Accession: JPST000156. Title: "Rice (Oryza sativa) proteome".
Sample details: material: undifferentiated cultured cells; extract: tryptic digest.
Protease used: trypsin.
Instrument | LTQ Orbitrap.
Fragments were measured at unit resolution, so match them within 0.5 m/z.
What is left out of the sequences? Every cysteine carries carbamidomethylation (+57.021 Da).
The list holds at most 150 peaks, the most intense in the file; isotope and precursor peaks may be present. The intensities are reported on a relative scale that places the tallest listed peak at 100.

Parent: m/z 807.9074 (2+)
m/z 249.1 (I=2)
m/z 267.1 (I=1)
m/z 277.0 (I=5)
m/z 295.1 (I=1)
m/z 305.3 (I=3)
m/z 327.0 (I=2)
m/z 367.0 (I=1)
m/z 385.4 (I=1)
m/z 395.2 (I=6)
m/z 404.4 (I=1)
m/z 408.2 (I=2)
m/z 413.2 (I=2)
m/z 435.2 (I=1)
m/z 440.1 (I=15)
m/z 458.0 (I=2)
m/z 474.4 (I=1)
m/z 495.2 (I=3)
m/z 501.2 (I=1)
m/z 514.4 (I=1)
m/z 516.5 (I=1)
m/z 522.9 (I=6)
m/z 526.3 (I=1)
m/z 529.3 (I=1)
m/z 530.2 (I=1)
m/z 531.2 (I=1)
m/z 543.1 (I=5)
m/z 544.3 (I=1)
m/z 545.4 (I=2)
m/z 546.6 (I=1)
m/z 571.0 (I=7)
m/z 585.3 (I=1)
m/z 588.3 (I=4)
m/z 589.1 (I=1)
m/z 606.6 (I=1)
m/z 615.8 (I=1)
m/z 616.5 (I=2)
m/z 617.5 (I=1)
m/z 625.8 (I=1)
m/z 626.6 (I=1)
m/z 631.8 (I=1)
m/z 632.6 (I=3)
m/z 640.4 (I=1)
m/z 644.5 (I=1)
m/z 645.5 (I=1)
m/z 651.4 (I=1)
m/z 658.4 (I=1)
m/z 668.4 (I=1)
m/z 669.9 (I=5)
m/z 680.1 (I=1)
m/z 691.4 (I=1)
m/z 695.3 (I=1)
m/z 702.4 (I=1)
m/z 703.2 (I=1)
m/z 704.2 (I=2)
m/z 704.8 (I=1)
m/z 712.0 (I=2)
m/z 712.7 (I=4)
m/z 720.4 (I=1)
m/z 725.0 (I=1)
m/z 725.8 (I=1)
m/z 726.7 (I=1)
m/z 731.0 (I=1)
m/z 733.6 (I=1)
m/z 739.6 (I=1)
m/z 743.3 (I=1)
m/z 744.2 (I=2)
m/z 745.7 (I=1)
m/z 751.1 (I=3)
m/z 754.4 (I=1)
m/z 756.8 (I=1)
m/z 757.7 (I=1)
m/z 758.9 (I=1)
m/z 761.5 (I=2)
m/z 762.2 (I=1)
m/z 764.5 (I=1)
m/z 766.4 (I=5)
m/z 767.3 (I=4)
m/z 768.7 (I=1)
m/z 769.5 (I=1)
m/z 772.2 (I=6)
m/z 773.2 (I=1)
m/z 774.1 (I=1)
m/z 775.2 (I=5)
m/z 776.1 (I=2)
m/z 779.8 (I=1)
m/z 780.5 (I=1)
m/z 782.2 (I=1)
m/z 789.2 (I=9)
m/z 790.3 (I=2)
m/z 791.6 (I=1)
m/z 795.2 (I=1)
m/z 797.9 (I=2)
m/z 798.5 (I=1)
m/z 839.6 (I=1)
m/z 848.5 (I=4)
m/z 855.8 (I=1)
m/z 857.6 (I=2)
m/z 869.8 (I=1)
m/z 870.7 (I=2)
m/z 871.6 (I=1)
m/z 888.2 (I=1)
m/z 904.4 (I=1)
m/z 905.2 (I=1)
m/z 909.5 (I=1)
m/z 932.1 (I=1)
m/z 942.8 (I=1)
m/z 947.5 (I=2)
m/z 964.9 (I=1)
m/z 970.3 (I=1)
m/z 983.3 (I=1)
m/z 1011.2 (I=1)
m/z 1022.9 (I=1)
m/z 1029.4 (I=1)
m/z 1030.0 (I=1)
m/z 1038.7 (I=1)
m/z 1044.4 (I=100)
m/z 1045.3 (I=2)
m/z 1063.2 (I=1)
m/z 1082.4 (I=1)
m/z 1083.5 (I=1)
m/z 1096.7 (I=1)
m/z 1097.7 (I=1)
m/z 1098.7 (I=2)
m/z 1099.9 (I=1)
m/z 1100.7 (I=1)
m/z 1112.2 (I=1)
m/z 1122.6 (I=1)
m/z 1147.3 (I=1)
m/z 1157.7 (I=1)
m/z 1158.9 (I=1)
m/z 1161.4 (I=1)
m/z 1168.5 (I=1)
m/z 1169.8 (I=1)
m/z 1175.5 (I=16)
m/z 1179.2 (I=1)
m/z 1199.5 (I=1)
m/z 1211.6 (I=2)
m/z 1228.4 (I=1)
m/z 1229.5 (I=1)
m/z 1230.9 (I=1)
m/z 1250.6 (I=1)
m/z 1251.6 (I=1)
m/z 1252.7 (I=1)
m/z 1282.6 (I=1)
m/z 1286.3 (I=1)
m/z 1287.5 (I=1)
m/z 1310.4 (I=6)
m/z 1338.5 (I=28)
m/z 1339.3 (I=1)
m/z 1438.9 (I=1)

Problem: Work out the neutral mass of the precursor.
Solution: Using (m/z − 1.00728) × 2, the mass is 1613.800 Da.

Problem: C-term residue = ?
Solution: Lysine, i.e. K.

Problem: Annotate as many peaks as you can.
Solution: a2 = 249.1, b2 = 277.0, y3 = 305.3, b3 = 440.1, y10^2 = 522.9, a4 = 543.1, y11^2 = 588.3, y12^2 = 669.9, y7 = 761.5, y8 = 848.5, y9 = 947.5, y10 = 1044.4, y10 isotope = 1045.3, y11 = 1175.5, b10 = 1211.6, b11 = 1310.4, y12 = 1338.5

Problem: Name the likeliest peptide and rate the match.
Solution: IYYMPVSEEVVSAK [confident, 99%]

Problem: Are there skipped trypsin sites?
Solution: No site was missed.

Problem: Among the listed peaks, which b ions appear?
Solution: b2, b3, b10 and b11.